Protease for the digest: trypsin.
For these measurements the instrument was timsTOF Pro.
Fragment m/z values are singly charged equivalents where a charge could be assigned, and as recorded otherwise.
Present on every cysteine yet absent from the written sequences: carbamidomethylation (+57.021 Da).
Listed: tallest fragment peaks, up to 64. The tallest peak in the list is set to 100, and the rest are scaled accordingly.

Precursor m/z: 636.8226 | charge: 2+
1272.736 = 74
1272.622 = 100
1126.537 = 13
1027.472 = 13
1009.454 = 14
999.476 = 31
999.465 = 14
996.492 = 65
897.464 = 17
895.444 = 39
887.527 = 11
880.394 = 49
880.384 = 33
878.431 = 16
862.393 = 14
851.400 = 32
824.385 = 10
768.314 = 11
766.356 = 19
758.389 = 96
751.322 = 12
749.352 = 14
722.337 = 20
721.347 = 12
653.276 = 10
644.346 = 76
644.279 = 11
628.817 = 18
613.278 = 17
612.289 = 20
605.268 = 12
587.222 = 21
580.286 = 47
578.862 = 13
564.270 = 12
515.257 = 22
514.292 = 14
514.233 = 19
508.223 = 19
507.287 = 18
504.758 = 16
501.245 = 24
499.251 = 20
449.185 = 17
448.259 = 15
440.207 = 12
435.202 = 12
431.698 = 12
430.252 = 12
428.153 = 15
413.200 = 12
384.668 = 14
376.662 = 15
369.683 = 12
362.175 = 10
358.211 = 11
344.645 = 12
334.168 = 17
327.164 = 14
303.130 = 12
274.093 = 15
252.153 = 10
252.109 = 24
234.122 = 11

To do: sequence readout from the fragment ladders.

Precursor m/z = 636.8226, charge = 2+, neutral mass = 1271.631 Da.

y ladder (C-terminus first), start = water + proton (19.018):
y(n) 507.287: +488.269 = residues left unassigned
y(n) 644.346: +137.059 = H
y(n) 758.389: +114.043 = N
y(n) 895.444: +137.055 = H
y(n) 996.492: +101.048 = T
End of the y ladder to MH+: 276.15 = a mass that would fit L/I + Y

b fragments, read from the N-terminus, starting with one proton (1.007):
b(n) 515.257: +514.250 = residues left unassigned
b(n) 766.356: +251.099 = a mass that would fit H + N
b(n) 880.394: +114.038 = N
b(n) 1027.472: +147.078 = F
b(n) 1126.537: +99.065 = V
MH+ less water exceeds the last b ion by 128.09, corresponding to K

Sequence with mass gaps: {276.15}THNHNFVK.

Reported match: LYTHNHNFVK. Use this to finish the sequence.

- LY: calculated 276.147, observed 276.15
Calculated mass 1271.641 Da; observed 1271.631 Da.

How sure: 99%
Annotated peaks: 431.698: b7-H2O 2+; 507.287: y4; 514.233: b8 2+; 515.257: b4; 580.286: y9 2+; 644.346: y5; 758.389: y6; 766.356: b6; 862.393: b7-H2O; 880.394: b7; 895.444: y7; 996.492: y8; 999.476: a8; 1009.454: b8-H2O; 1027.472: b8; 1126.537: b9